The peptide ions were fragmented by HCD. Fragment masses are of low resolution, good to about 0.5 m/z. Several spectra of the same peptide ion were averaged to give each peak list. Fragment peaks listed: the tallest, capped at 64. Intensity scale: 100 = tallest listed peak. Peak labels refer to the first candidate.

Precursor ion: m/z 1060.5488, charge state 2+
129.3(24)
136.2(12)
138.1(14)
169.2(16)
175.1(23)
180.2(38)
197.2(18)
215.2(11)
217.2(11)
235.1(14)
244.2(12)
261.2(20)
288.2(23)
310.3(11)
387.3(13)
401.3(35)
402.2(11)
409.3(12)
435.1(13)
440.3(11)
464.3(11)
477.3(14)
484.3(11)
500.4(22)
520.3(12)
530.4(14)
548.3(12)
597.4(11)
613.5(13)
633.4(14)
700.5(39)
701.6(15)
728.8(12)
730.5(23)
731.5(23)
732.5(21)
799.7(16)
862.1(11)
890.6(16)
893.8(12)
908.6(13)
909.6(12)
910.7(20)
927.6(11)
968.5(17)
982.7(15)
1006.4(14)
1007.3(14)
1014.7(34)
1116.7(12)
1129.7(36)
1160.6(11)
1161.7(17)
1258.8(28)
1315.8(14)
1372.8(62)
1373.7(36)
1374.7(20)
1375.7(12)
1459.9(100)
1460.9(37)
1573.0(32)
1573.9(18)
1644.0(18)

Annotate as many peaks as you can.
m/z 175.1: y1
m/z 244.2: b2-NH3
m/z 261.2: b2
m/z 288.2: y2
m/z 401.3: y3
m/z 402.2: y3 iso1
m/z 477.3: b4
m/z 500.4: y4
m/z 520.3: a5
m/z 530.4: b5-H2O
m/z 548.3: b5
m/z 613.5: y5
m/z 633.4: a6
m/z 700.5: y6
m/z 701.6: y6 iso1
m/z 730.5: b7-H2O or y13²⁺
m/z 799.7: y7
m/z 910.7: y8-NH3
m/z 927.6: y8
m/z 1014.7: y9
m/z 1129.7: y10
m/z 1258.8: y11
m/z 1372.8: y12
m/z 1373.7: y12 iso1
m/z 1459.9: y13
m/z 1460.9: y13 iso1
m/z 1573.0: y14
m/z 1573.9: y14 iso1
m/z 1644.0: y15

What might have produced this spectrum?
LM(ox)SEALSNEDSQVSLVIIR, confident, 99%

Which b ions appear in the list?
b2, b4 and b5.

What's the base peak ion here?
The peak at m/z 1459.9 is the ion y13, which here means the last 13 residues (SNEDSQVSLVIIR), charge 1+.

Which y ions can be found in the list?
y1, y2, y3, y4, y5, y6, y7, y8, y9, y10, y11, y12, y13, y14 and y15.